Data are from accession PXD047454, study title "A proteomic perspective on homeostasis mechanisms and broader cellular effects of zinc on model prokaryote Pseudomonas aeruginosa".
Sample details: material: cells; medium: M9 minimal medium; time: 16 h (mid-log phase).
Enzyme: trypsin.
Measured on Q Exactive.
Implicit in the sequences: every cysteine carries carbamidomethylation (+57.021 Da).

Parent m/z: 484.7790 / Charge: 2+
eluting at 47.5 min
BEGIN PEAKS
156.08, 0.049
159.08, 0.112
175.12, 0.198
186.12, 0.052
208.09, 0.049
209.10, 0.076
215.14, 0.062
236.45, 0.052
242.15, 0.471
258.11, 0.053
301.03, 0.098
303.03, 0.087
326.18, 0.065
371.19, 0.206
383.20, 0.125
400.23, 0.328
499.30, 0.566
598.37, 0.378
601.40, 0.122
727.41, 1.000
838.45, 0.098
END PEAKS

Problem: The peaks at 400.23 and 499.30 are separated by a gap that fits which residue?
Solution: The gap comes to 99.07. The residue that fits is valine (V), residue mass 99.07.

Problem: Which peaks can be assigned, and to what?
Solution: y1 +R 175.12, y4 +GPA 400.23, y5 +V 499.30, y6 +V 598.37, y7 +E 727.41, b2 +LQ 242.15, b3 +E 371.19, y3-17 326.18, y4-17 383.20, y8-17 838.45, internal QE 258.11

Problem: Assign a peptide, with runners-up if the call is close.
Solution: LQEVVGPAR - high

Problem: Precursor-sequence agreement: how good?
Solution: The calculated m/z is 484.7798, so the error is -1.7 ppm.

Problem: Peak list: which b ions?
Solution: b2 and b3.